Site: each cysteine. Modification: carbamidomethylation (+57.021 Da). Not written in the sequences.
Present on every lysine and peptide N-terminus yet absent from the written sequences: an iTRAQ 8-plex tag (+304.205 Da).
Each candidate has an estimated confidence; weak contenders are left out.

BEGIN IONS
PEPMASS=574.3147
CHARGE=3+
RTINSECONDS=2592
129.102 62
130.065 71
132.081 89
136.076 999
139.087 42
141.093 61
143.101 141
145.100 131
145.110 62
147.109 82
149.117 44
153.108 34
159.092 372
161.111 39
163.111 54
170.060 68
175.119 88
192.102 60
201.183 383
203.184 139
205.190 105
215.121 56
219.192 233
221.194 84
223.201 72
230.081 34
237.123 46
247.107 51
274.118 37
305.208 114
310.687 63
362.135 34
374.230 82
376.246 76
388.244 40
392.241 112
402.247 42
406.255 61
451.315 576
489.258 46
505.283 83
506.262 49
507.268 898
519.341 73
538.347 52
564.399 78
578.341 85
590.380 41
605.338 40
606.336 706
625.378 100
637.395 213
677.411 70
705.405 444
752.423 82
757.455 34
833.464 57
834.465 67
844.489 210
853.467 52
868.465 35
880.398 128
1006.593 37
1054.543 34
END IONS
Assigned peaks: 136.076: imm(Y), 507.268: b2, 606.336: b3, 451.315: y1, 705.405: b4, 159.092: imm(W), 637.395: y2, 305.208: tag ion, 392.241: b1, 578.341: a3, 752.423: y3, 677.411: a4, 310.687: y2-NH3^2+, 853.467: y4, 489.258: b2-H2O, 868.465: b5
Putative peptide: SDVVYTDWK
Match confidence: 99%
Modified residues: only the fixed ones
Formula: C65[13C]14H121N17[15N]2O23
Theoretical neutral mass: 1719.9293 Da
Precursor mass error: -4.1 ppm
Explained intensity: 56%
Cleavages seen: 8 of 8
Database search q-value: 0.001
Source protein: Alpha-1-acid glycoprotein 1 (ORM1, P02763)
Protein positions: 171-179
Taxon: Homo sapiens
Observed mass: 1719.922 Da
Stretches of unproven order: none

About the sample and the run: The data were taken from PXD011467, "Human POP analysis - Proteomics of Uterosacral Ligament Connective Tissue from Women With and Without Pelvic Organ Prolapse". The sample is from Homo sapiens. Sample details: material: uterosacral ligament connective tissue. Proteins were proteolysed with trypsin. The mass spectrometer was Q Exactive.